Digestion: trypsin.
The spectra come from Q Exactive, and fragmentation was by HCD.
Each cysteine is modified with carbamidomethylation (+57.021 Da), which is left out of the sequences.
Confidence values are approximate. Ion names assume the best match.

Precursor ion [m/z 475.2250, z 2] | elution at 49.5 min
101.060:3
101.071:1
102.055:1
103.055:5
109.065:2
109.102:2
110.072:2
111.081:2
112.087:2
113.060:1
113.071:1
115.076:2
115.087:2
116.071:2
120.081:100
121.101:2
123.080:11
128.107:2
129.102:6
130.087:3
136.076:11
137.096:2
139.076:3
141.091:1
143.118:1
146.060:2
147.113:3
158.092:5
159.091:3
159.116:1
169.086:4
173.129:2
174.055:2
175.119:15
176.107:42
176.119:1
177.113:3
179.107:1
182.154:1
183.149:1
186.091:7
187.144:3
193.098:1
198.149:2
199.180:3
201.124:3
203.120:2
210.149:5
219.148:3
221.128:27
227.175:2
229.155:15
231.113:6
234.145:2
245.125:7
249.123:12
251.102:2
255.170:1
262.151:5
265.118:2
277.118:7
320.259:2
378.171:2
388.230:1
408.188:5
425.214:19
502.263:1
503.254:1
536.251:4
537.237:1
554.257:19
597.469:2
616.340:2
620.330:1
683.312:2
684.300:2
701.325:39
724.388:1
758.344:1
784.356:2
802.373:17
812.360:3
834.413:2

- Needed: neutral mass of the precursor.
  Neutral mass: 948.435 Da; formula: (m/z − 1.00728) × 2.

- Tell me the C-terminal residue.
  Arginine, i.e. R.

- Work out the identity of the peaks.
  102.055 immonium E, 112.087 immonium R-NH3, 120.081 immonium F, 136.076 immonium Y, 158.092 y1-NH3, 175.119 y1, 221.128 a2, 231.113 b2-H2O, 245.125 y2-NH3, 249.123 b2, 251.102 int(YS), 262.151 y2, 277.118 int(FE), 408.188 y3-NH3, 425.214 y3, 536.251 y4-H2O, 554.257 y4, 683.312 y5-H2O, 684.300 y5-NH3, 701.325 y5, 784.356 y6-H2O, 802.373 y6

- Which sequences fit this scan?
  FTFEYSR
Match probability: 0.99
Alternatives: none close

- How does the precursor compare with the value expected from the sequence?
  Calculation gives m/z 475.2243, hence an error of +1.4 ppm.

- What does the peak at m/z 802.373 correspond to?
  At m/z 802.373 the ion is y6, which denotes the last 6 residues (TFEYSR), charge 1+.